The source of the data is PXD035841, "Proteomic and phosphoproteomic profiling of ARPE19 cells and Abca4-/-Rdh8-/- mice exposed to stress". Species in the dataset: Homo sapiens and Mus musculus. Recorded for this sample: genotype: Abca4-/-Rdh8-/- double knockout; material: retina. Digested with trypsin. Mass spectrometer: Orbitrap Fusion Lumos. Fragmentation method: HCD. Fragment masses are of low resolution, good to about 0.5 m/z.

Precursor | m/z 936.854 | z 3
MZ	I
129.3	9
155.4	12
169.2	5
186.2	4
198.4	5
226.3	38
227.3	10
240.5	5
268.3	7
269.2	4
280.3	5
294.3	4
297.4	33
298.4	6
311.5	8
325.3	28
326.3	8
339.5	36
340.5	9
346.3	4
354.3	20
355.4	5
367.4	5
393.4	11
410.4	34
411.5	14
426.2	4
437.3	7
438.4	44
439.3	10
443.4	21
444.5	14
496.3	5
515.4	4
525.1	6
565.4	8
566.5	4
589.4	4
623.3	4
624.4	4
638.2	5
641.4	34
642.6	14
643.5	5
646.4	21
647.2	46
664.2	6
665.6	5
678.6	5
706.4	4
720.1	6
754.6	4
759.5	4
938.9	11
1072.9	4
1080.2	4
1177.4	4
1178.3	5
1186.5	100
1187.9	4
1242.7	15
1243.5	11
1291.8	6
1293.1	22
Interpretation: GPAVLPEPLKPQ(deam)AAFPQQPSLPTPAQK
Reliability: 30%
Could also be: GPAVLPEPLKPQAAFPQQ(deam)PSLPTPAQK (25%); GPAVLPEPLKPQAAFPQ(deam)QPSLPTPAQK (25%); GPAVLPEPLKPQAAFPQQPSLPTPAQK picked at isotope +1 (5%); something unlisted (15%)
Protein's organism: Mus musculus
Annotation under the best match:
y1-H2O or y2-H2O(2+)	129.3
b2	155.4
b3	226.3
b4	325.3
y3	346.3
a5	410.4
b5	438.4
b5 iso1	439.3
y4	443.4
y6-NH3	624.4
y6	641.4
y13(2+)	720.1
y7	754.6
y22-H2O(2+)	1177.4
y22(2+)	1186.5
y23(2+)	1242.7
y12	1291.8